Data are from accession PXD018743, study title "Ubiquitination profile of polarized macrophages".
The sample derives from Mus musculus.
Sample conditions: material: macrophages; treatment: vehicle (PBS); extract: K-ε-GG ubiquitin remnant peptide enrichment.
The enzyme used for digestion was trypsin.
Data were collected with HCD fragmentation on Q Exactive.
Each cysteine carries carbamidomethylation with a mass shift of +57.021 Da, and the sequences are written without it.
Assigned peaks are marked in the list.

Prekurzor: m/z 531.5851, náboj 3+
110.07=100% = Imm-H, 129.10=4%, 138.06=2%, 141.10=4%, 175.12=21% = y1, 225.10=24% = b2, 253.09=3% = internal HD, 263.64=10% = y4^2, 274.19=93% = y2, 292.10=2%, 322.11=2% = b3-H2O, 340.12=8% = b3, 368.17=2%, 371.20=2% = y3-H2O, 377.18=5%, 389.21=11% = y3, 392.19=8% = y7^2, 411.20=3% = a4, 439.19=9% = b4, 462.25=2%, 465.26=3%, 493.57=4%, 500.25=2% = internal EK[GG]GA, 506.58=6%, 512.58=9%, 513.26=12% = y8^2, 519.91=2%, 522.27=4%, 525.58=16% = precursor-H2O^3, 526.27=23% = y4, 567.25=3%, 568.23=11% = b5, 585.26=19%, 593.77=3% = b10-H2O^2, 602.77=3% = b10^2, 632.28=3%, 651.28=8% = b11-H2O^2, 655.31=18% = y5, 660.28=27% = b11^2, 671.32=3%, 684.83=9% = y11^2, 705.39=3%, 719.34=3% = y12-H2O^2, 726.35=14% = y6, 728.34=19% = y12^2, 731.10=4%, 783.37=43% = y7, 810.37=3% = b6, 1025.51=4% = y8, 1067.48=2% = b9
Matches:
1) HSDVEK[GG]GAEHDVR	secure, 99%
Mods: a diglycine remnant of ubiquitin on K6 | Calculated monoisotopic mass: 1591.7339 Da | Precursor error: -0.3 ppm | Share of listed intensity explained: 86% | Bonds covered: 12 of 12 | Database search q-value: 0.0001 | Neutral mass: 1591.733 Da